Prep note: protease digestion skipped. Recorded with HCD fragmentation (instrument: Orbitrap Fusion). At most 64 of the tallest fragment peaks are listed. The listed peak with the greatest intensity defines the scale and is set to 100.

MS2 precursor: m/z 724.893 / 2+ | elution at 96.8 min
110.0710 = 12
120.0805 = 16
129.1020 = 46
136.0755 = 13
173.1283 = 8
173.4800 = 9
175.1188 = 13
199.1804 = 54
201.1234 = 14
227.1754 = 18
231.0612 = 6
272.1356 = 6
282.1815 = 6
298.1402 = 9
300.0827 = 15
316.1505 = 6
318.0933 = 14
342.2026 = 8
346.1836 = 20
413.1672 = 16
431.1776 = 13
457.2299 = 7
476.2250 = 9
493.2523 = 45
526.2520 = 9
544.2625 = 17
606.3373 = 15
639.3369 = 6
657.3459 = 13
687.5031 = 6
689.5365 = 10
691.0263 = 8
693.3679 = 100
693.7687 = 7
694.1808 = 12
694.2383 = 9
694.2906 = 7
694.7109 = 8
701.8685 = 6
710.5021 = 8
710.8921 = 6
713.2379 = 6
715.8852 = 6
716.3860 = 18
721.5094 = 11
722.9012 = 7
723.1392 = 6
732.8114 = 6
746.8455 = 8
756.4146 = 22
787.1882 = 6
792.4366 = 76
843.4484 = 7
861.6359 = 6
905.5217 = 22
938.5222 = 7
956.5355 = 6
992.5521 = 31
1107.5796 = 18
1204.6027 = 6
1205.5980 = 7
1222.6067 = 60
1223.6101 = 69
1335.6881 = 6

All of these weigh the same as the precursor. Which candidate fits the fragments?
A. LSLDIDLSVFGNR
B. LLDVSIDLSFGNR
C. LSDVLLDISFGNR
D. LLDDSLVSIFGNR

Best fit: D
The counts of b and y ions that match are 8 for A, 11 for B, 9 for C and 19 for D.

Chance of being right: 0.99
Peaks accounted for: immonium F 120.08, internal SL-CO 173.13, y1 175.12, a2 199.18, internal SL 201.12, b2 227.18, internal DD 231.06, y2-NH3 272.14, internal DSL-H2O 298.14, internal DDS-H2O 300.08, internal DSL 316.15, internal DDS 318.09, b3 342.20, y3 346.18, internal LDDS 431.18, b4 457.23, y4-NH3 476.23, y4 493.25, b5-H2O 526.25, b5 544.26, y5 606.34, b6-H2O 639.34, b6 657.35, y6 693.37, p-H2O++ 715.89, b7 756.41, y7 792.44, b8 843.45, y8 905.52, b9-H2O 938.52, b9 956.54, y9 992.55, y10 1107.58, y11-H2O 1204.60, y11-H2O isotope 1205.60, y11 1222.61, y11 isotope 1223.61, y12 1335.69